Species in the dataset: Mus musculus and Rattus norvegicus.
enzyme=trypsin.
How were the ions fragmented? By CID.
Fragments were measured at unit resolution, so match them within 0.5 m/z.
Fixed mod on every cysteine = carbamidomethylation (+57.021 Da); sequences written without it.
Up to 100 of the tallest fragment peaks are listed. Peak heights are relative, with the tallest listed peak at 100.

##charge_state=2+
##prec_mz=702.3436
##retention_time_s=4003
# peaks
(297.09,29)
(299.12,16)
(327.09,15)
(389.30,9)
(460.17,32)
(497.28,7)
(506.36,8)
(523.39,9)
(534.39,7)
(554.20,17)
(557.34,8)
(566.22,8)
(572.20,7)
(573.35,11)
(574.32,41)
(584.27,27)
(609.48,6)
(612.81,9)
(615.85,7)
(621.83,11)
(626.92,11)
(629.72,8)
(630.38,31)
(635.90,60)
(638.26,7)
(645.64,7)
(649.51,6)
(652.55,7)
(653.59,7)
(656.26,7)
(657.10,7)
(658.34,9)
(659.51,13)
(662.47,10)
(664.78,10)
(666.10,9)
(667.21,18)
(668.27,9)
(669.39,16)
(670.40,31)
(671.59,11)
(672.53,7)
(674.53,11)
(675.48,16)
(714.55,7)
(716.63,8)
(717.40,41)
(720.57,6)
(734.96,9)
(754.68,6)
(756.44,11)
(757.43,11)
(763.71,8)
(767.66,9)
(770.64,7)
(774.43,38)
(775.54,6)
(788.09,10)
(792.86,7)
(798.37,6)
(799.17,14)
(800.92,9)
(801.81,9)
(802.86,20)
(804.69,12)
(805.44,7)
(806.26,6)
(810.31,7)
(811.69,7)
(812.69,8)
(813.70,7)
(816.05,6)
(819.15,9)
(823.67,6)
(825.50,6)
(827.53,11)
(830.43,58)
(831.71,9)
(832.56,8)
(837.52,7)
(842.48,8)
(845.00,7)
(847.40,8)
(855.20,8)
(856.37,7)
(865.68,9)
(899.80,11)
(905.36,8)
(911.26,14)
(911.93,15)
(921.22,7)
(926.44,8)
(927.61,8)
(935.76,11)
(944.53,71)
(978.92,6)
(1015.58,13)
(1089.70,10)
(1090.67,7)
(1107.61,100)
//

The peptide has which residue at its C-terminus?
Aspartate [D].

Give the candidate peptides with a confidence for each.
1) LFQGQLSGLYYD [99%]

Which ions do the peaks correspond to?
- 297.09: y2
- 460.17: y3
- 573.35: y4
- 630.38: y5
- 717.40: y6
- 830.43: y7
- 1015.58: y9
- 389.30: b3
- 574.32: b5
- 774.43: b7
- 944.53: b9
- 1107.61: b10
- 557.34: b5-NH3
- 669.39: b6-H2O
- 670.40: b6-NH3
- 756.44: b7-H2O
- 757.43: b7-NH3
- 926.44: b9-H2O
- 671.59: b6-NH3 isotope
- 775.54: b7 isotope

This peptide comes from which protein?
Neurexin-3 (Nrxn3, Q6P9K9, Mus musculus), residues 1258 to 1269 (not unique: other genes encoding it, 3).

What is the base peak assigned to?
Peak m/z 1107.61 -> b10: the first 10 residues (LFQGQLSGLY), charge 1+.

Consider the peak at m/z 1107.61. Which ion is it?
Ion: b10. m/z: 1107.61. Corresponds to the first 10 residues (LFQGQLSGLY), charge 1+.

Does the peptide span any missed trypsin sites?
The peptide contains none.